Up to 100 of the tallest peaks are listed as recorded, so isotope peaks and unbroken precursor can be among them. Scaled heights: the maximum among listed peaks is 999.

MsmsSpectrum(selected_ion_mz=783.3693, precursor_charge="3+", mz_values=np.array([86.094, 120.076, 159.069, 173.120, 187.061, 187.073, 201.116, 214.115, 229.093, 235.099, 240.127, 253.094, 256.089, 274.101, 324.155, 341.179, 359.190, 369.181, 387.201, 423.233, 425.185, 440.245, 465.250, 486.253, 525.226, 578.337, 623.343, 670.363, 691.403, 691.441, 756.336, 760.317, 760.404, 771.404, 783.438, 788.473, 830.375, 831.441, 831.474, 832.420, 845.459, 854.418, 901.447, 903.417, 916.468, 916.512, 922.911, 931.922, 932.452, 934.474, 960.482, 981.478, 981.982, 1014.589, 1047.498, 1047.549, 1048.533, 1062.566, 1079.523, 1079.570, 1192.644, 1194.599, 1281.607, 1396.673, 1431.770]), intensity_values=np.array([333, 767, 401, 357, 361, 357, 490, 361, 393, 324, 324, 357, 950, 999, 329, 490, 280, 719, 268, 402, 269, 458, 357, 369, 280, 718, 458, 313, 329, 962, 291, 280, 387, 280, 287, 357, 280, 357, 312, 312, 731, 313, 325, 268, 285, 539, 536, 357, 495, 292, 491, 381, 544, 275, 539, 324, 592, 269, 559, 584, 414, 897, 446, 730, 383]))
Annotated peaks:
  623.343 y5
  760.404 y6 +H
  831.441 y7 +A
  960.482 y8 +E
  1047.498 y9 +S
  1194.599 y10 +F
  1281.607 y11 +S
  1396.673 y12 +D
  756.336 y13(2+) +D
  903.417 y15(2+) +FF
  931.922 y16(2+) +G
  187.073 b2 +DA
  274.101 b3 +S
  486.253 b5 +IV
  922.911 y16-H2O(2+)
  256.089 b3-H2O
  369.181 b4-H2O
  86.094 imm(L/I)
Match: DASIVGFFDDSFSEAHSEFLK
Estimated confidence: secure, 99%
Mods: none; Formula: C107H150N24O36; Matched intensity: 33%; Taxon: Homo sapiens; Measured neutral mass: 2347.086 Da

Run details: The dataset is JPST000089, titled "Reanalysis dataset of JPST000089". Origin (species): Homo sapiens. Conditions of this sample: strain: TIG-120; material: dermal fibroblast cells. The proteins had been digested by trypsin. The mass spectrometer used for acquisition was TripleTOF 5600.